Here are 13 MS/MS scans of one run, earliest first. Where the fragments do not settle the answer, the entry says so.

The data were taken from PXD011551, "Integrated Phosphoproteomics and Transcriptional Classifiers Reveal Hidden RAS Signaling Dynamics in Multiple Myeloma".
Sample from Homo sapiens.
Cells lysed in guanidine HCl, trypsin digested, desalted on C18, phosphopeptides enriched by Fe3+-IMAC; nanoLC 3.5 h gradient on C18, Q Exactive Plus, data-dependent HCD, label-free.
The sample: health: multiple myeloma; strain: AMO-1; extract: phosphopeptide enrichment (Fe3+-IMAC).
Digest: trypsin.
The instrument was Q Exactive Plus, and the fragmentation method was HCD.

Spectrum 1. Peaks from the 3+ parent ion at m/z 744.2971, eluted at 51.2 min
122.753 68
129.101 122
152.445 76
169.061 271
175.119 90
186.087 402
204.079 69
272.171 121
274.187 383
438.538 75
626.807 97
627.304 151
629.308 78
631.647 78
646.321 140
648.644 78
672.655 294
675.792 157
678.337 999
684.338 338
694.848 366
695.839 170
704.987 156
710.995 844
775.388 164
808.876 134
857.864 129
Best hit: GQSQTS[Phospho]PDHRS[Phospho]DTSSPEVR (40%); alternatively GQS[Phospho]QTSPDHRS[Phospho]DTSSPEVR (20%); alternatively GQSQT[Phospho]SPDHRS[Phospho]DTSSPEVR (15%)
Neutral mass: 2229.869 Da
Interpreted peaks, taking the likeliest candidate: 186.087 is b2; 274.187 is y2; 169.061 is b2-NH3; 775.388 is y7; 675.792 is y11++; 626.807 is y11-H3PO4++; 175.119 is y1

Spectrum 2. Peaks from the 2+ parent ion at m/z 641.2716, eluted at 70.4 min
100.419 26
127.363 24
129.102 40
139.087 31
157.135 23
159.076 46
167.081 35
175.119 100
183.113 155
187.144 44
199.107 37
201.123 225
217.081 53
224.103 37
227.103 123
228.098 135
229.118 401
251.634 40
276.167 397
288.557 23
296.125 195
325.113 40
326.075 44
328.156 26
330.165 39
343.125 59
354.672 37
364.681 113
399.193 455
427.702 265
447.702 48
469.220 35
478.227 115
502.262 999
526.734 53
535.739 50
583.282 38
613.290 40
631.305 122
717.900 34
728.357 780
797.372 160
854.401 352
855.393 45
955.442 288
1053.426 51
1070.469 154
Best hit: LDTGS[Phospho]PEPETR (99%)
Precursor error: +0.1 ppm; Explained intensity: 82%; Neutral mass: 1280.529 Da
Interpreted peaks: 502.262 is y4; 728.357 is y6; 399.193 is y7-H3PO4++; 229.118 is b2; 276.167 is y2; 854.401 is y8-H3PO4; 955.442 is y9-H3PO4; 427.702 is y8-H3PO4++; 201.123 is a2; 797.372 is y7-H3PO4; 1070.469 is y10-H3PO4; 227.103 is PE internal; 631.305 is y5; 478.227 is y9-H3PO4++; 364.681 is y6++; 175.119 is y1; 217.081 is DT internal; 1053.426 is y9; 535.739 is y10-H3PO4++; 159.076 is TG internal; 326.075 is TGS[Phospho] internal; 613.290 is y5-H2O; 330.165 is b3; 199.107 is PE-CO internal

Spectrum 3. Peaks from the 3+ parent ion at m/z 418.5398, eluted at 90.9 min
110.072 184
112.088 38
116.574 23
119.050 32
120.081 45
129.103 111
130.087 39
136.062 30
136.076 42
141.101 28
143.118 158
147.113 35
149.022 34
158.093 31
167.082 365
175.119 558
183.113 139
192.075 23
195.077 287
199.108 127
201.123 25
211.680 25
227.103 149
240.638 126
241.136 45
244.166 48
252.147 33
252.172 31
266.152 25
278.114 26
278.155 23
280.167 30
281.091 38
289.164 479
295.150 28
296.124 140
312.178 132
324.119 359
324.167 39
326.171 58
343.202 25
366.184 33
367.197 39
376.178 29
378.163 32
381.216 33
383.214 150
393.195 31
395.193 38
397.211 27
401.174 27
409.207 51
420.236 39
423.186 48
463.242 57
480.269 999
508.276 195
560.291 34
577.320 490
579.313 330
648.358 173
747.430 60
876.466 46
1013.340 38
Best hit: LS[Phospho]PEVAPPAHR (99%)
Precursor error: +0.8 ppm; Explained intensity: 66%; Neutral mass: 1252.598 Da
Interpreted peaks: 480.269 is y4; 175.119 is y1; 577.320 is y5; 289.164 is y5++; 579.313 is b6-H3PO4; 508.276 is b5-H3PO4; 110.072 is imm(H); 648.358 is y6; 383.214 is y3; 227.103 is PE internal; 183.113 is b2-H3PO4; 312.178 is y2; 199.108 is PE-CO internal; 240.638 is y4++; 747.430 is y7; 326.171 is PEV internal; 463.242 is y4-NH3; 409.207 is b4-H3PO4; 876.466 is y8; 281.091 is b2; 112.088 is imm(R-NH3); 560.291 is y5-NH3; 366.184 is y3-NH3; 158.093 is y1-NH3; 280.167 is b3-H3PO4; 295.150 is y2-NH3; 397.211 is PEVA internal; 266.152 is APP internal

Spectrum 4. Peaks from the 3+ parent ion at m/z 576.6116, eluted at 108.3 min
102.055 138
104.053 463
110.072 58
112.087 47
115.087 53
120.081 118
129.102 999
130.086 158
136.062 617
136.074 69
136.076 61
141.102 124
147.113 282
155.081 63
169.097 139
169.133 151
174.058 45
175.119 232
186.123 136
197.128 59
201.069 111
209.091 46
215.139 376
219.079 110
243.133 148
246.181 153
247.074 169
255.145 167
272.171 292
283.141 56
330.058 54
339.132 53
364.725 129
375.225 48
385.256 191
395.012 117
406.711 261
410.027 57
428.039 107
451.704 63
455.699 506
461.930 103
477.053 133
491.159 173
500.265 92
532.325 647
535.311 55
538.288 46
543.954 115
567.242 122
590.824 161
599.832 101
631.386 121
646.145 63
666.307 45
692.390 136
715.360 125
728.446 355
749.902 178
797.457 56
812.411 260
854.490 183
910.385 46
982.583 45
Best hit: MDGKESKGS[Phospho]PVFLPR (98%)
Precursor error: +0.9 ppm; Explained intensity: 39%; Neutral mass: 1726.813 Da
Interpreted peaks: 532.325 is y4; 104.053 is imm(M); 728.446 is y6; 272.171 is y2; 175.119 is y1; 385.256 is y3; 854.490 is y8-H3PO4; 749.902 is y14-H3PO4++; 247.074 is b2; 255.145 is y2-NH3; 102.055 is imm(E); 692.390 is y13-H3PO4++; 364.725 is y6++; 631.386 is y5; 120.081 is imm(F); 543.954 is precursor-H3PO4+++; 219.079 is a2; 599.832 is y11-H3PO4++; 451.704 is b9-H3PO4++; 797.457 is y7-H3PO4; 535.311 is y10-H3PO4++; 112.087 is imm(R-NH3); 982.583 is y9-H3PO4

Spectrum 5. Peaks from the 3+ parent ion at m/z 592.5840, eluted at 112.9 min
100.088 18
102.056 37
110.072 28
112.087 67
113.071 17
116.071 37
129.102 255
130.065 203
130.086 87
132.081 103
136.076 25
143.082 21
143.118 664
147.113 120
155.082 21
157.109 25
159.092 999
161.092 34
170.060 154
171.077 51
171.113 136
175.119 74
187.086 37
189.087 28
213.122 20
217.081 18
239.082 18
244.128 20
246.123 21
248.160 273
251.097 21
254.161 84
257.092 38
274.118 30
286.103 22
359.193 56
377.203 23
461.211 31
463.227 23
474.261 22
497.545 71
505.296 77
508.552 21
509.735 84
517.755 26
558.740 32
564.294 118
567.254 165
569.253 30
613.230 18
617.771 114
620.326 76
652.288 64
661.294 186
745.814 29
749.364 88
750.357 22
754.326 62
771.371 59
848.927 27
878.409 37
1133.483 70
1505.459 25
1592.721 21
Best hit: GLWSTDS[Phospho]AEEDKETK (99%)
Precursor error: +0.2 ppm; Explained intensity: 70%; Neutral mass: 1774.730 Da
Interpreted peaks: 159.092 is imm(W); 143.118 is a2; 248.160 is y2; 129.102 is y1-H2O; 661.294 is y12-H3PO4++; 567.254 is y10-H3PO4++; 171.113 is b2; 147.113 is y1; 617.771 is y11-H3PO4++; 749.364 is y6; 130.086 is y1-NH3; 509.735 is y9-H3PO4++; 505.296 is y4; 620.326 is y5; 1133.483 is y10-H3PO4; 754.326 is y13-H3PO4++; 359.193 is y3-H2O; 171.077 is ST-H2O internal; 116.071 is y2-NH3++; 878.409 is y7; 102.056 is imm(E); 161.092 is ST-CO internal; 274.118 is WS internal; 189.087 is ST internal; 377.203 is y3; 246.123 is WS-CO internal; 244.128 is DK internal; 217.081 is TD internal

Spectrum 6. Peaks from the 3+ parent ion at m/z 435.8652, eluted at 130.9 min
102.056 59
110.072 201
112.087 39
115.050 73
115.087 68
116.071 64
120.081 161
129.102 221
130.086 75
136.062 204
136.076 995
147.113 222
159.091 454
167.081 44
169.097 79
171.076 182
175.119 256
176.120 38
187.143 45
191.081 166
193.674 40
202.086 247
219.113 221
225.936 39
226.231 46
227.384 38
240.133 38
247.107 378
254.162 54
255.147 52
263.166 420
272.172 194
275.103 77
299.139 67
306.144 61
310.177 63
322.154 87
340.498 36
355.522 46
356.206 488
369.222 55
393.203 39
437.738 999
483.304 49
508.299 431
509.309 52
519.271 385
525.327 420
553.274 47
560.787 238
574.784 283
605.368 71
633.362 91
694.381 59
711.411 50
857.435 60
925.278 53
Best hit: ST[Phospho]YYWPRPR (90%); alternatively S[Phospho]TYYWPRPR (10%)
Precursor error: +2.6 ppm; Explained intensity: 59%; Neutral mass: 1304.574 Da
Interpreted peaks, taking the likeliest candidate: 437.738 is y6++; 136.076 is imm(Y); 356.206 is y5++; 159.091 is imm(W); 508.299 is y4-NH3; 525.327 is y4; 263.166 is y4++; 519.271 is y7++; 175.119 is y1; 560.787 is y8-H3PO4++; 272.172 is y2; 171.076 is b2-H3PO4; 857.435 is y6-NH3; 694.381 is y5-NH3; 254.162 is y2-H2O; 255.147 is y2-NH3; 711.411 is y5; 112.087 is imm(R-NH3)

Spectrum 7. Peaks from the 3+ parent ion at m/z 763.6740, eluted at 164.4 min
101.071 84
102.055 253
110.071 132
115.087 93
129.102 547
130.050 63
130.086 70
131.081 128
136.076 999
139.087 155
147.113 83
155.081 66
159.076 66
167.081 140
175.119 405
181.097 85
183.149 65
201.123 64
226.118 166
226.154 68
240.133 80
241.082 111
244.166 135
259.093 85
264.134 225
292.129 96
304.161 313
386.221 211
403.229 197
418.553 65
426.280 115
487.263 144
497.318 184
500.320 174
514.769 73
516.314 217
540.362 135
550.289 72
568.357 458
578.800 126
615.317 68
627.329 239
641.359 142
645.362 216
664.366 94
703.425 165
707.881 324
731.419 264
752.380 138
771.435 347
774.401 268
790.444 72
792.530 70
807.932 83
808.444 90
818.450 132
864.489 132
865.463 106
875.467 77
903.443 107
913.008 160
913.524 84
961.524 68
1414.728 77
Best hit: RGLVAAYSGDS[Phospho]DNEEELVER (98%)
Precursor error: +1.9 ppm; Explained intensity: 43%; Neutral mass: 2288.000 Da
Interpreted peaks: 136.076 is imm(Y); 568.357 is b6; 175.119 is y1; 304.161 is y2; 774.401 is y6; 731.419 is b7; 102.055 is imm(E); 516.314 is y4; 645.362 is y5; 403.229 is y3; 497.318 is b5; 703.425 is a7; 540.362 is a6; 818.450 is b8; 426.280 is b4; 903.443 is y7; 875.467 is b9

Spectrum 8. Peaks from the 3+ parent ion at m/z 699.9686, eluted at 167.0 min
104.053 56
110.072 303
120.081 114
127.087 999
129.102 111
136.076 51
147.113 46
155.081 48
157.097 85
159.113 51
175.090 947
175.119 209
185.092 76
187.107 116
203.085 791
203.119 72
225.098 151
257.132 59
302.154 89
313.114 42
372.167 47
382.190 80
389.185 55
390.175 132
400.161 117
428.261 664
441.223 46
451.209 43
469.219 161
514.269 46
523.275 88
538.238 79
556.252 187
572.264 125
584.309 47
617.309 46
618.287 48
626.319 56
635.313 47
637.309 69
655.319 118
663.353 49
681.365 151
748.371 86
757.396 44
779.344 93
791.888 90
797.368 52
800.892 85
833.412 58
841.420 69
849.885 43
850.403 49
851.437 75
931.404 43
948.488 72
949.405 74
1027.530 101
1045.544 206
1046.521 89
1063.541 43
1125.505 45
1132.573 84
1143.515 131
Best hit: AMVSPFHSPPST[Phospho]PSS[Phospho]PGVR (50%); alternatively AMVSPFHSPPS[Phospho]TPSS[Phospho]PGVR (30%); alternatively AMVSPFHSPPST[Phospho]PS[Phospho]SPGVR (10%); alternatively AMVSPFHSPPS[Phospho]TPS[Phospho]SPGVR (5%)
Neutral mass: 2096.884 Da
Interpreted peaks, taking the likeliest candidate: 127.087 is PG-CO internal; 175.090 is a2; 203.085 is b2; 428.261 is y4; 110.072 is imm(H); 175.119 is y1; 469.219 is SPFH internal; 225.098 is HS internal; 681.365 is y7-H3PO4; 390.175 is y7++; 1143.515 is y11-H3PO4; 572.264 is y11-H3PO4++; 187.107 is VS internal; 120.081 is imm(F); 129.102 is GV-CO internal; 779.344 is y7; 302.154 is b3; 157.097 is GV internal; 382.190 is PFH internal; 185.092 is SP internal; 949.405 is y9-H3PO4; 104.053 is imm(M); 389.185 is b4; 159.113 is VS-CO internal; 155.081 is PG internal; 584.309 is y6-H3PO4; 372.167 is FHS internal; 849.885 is y16-H3PO4++

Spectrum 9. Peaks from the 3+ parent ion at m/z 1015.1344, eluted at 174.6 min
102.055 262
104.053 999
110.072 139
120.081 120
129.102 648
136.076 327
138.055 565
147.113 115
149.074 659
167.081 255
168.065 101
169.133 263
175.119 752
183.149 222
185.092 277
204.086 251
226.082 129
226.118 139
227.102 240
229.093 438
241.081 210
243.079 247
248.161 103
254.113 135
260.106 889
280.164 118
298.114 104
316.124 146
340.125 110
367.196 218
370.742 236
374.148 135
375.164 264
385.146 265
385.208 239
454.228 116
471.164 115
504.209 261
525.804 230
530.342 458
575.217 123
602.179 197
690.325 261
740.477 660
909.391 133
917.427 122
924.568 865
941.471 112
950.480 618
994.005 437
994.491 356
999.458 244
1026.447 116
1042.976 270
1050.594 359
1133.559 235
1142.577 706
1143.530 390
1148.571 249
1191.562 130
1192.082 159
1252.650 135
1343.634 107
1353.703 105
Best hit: MQNNSSPSISPNTSFTSDGS[Phospho]PSPLGGIKR (95%)
Precursor error: +2.0 ppm; Explained intensity: 59%; Neutral mass: 3042.381 Da
Interpreted peaks: 104.053 is imm(M); 260.106 is b2; 924.568 is y9; 175.119 is y1; 1142.577 is y23-H3PO4++; 740.477 is y7; 950.480 is y19-H3PO4++; 530.342 is y5; 229.093 is NN internal; 994.005 is y20-H3PO4++; 1143.530 is b11; 1050.594 is y11-H3PO4; 185.092 is SP internal; 1042.976 is y20++; 167.081 is SP-H2O internal; 1148.571 is y11; 243.079 is b2-NH3; 999.458 is y19++; 385.208 is SPSI internal; 370.742 is y7++; 525.804 is y11-H3PO4++; 316.124 is NNS internal; 1252.650 is y13-H3PO4; 374.148 is b3; 1191.562 is y23++; 575.217 is b5; 120.081 is imm(F); 471.164 is b4-NH3; 1343.634 is y27-H3PO4++; 1353.703 is y14-H3PO4; 298.114 is NNS-H2O internal

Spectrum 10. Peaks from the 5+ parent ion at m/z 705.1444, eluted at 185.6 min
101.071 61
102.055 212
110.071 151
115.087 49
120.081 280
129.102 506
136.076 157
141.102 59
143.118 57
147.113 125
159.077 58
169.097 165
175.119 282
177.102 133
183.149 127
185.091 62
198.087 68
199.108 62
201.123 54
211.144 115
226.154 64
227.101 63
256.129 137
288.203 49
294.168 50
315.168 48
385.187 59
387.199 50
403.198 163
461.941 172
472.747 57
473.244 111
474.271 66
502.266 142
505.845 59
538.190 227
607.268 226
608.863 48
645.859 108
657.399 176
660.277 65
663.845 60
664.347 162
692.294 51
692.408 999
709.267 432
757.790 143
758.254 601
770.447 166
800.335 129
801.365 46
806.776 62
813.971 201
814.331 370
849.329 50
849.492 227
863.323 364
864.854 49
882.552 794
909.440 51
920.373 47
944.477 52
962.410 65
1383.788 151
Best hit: RHDS[Phospho]SGSGHS[Phospho]AFEPLVASGVPASFVPKPGSLKR (20%); alternatively RHDSS[Phospho]GSGHS[Phospho]AFEPLVASGVPASFVPKPGSLKR (20%); alternatively RHDSSGS[Phospho]GHS[Phospho]AFEPLVASGVPASFVPKPGSLKR (15%); alternatively RHDS[Phospho]S[Phospho]GSGHSAFEPLVASGVPASFVPKPGSLKR (10%)
Neutral mass: 3520.686 Da
Interpreted peaks, taking the likeliest candidate: 692.408 is y13++; 882.552 is y8; 758.254 is b13++; 709.267 is b13-H3PO4++; 814.331 is b15-H3PO4++; 863.323 is b15++; 175.119 is y1; 120.081 is imm(F); 538.190 is b14+++; 849.492 is y17++; 102.055 is imm(E); 813.971 is y16++; 657.399 is y6; 461.941 is y13+++; 770.447 is y15++; 169.097 is PA internal; 403.198 is PASF internal; 110.071 is imm(H); 1383.788 is y13; 757.790 is b14-H3PO4++; 502.266 is PASFV internal; 256.129 is PAS internal; 183.149 is PL-CO internal; 211.144 is PL internal; 226.154 is PK internal; 227.101 is EP internal; 199.108 is EP-CO internal; 806.776 is b14++; 505.845 is b13+++; 141.102 is PA-CO internal; 159.077 is AS internal; 201.123 is SL internal; 294.168 is b2; 315.168 is VASG internal

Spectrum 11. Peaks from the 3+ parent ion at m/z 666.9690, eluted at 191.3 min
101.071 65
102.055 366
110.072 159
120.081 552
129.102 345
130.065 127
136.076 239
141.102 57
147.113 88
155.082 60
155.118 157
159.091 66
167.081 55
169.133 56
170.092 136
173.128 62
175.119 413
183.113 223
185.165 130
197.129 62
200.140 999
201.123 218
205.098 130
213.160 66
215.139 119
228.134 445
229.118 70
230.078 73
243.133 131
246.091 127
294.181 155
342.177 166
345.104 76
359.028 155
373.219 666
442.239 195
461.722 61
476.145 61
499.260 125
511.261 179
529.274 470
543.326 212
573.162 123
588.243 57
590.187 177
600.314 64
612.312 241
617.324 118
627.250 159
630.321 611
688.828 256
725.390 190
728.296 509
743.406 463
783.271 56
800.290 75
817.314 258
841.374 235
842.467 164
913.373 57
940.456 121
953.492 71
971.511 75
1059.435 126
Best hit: NINMDNDLEVLTSS[Phospho]PTR (98%)
Precursor error: +4.3 ppm; Explained intensity: 63%; Neutral mass: 1997.885 Da
Interpreted peaks: 200.140 is a2; 373.219 is y3; 630.321 is y6-H3PO4; 728.296 is y6; 529.274 is y5-H3PO4; 743.406 is y7-H3PO4; 228.134 is b2; 175.119 is y1; 102.055 is imm(E); 817.314 is b7; 841.374 is y7; 201.123 is DL-CO internal; 442.239 is y4-H3PO4; 342.177 is b3; 842.467 is y8-H3PO4; 627.250 is y5; 243.133 is LE internal; 185.165 is VL-CO internal; 246.091 is NM internal; 1059.435 is b9; 940.456 is y8; 215.139 is LT internal; 345.104 is DND internal; 971.511 is y9-H3PO4; 800.290 is b7-NH3; 230.078 is DN internal; 229.118 is DL internal; 213.160 is VL internal; 600.314 is y11-H3PO4++; 197.129 is LT-H2O internal; 461.722 is y8-H2O++; 476.145 is MDND internal; 588.243 is b5; 913.373 is b8-NH3

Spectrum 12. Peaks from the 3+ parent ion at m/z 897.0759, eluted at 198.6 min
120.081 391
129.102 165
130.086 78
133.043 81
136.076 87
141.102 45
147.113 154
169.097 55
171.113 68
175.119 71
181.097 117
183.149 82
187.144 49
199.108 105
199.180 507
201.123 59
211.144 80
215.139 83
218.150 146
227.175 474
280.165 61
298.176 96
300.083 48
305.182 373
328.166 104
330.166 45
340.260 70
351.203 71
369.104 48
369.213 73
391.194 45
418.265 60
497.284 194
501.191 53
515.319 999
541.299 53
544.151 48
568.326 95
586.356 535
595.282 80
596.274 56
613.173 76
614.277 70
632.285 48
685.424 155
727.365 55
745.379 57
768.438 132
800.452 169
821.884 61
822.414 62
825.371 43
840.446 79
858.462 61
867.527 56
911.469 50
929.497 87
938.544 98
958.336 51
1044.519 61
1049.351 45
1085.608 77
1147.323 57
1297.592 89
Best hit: LILTDSGSAPTFC[Carbamidomethyl]S[Phospho]DDEDVAPLSAK (65%); alternatively LILTDSGSAPT[Phospho]FC[Carbamidomethyl]SDDEDVAPLSAK (15%)
Neutral mass: 2688.206 Da
Interpreted peaks, taking the likeliest candidate: 515.319 is y5; 586.356 is y6; 199.180 is a2; 227.175 is b2; 120.081 is imm(F); 305.182 is y3; 800.452 is y8; 129.102 is y1-H2O; 685.424 is y7; 147.113 is y1; 218.150 is y2; 181.097 is PT-H2O internal; 199.108 is PT internal; 298.176 is PLS internal; 929.497 is y9; 215.139 is LT internal; 183.149 is PL-CO internal; 133.043 is imm(C(cam)); 211.144 is PL internal; 840.446 is b9-H2O; 130.086 is y1-NH3; 369.213 is APLS internal; 340.260 is b3; 171.113 is VA internal; 280.165 is PLS-H2O internal; 858.462 is b9; 1044.519 is y10; 418.265 is y4; 201.123 is y2-NH3; 169.097 is AP internal; 187.144 is LT-CO internal; 141.102 is AP-CO internal; 330.166 is LTD internal

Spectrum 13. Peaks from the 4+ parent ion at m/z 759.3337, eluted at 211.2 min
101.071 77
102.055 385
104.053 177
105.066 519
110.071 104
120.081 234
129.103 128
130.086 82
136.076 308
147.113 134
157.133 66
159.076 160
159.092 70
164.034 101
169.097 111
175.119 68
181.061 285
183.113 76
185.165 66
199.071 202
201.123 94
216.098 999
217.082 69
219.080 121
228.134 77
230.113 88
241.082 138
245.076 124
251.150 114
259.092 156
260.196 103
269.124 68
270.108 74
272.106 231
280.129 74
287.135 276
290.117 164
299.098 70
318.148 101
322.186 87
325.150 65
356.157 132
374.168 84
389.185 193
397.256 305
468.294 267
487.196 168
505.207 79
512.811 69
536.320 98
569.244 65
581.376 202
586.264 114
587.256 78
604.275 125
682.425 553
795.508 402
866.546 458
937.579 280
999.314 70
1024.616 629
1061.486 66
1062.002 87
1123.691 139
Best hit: SQASMVINS[Phospho]DT[Phospho]DDEEEVSAALTLAHLK (99%)
Precursor error: +4.3 ppm; Explained intensity: 77%; Neutral mass: 3033.306 Da
Interpreted peaks: 216.098 is b2; 1024.616 is y10; 682.425 is y6; 866.546 is y8; 795.508 is y7; 102.055 is imm(E); 397.256 is y3; 937.579 is y9; 287.135 is b3; 468.294 is y4; 272.106 is ASM-H2O internal; 199.071 is b2-NH3; 581.376 is y5; 389.185 is ASMV internal; 104.053 is imm(M); 487.196 is b5-H2O; 290.117 is ASM internal; 159.076 is AS internal; 259.092 is EE internal; 1123.691 is y11; 241.082 is EE-H2O internal; 147.113 is y1; 356.157 is b4-H2O; 129.103 is y1-H2O; 604.275 is b6; 245.076 is DE internal; 219.080 is SM internal; 586.264 is b6-H2O; 251.150 is HL internal; 110.071 is imm(H); 260.196 is y2; 318.148 is SMV internal; 230.113 is SAA internal; 322.186 is LAH internal; 374.168 is b4; 130.086 is y1-NH3; 505.207 is b5; 587.256 is b6-NH3; 228.134 is IN internal; 101.071 is imm(Q); 270.108 is b3-NH3; 217.082 is DE-CO internal; 512.811 is y10++; 269.124 is b3-H2O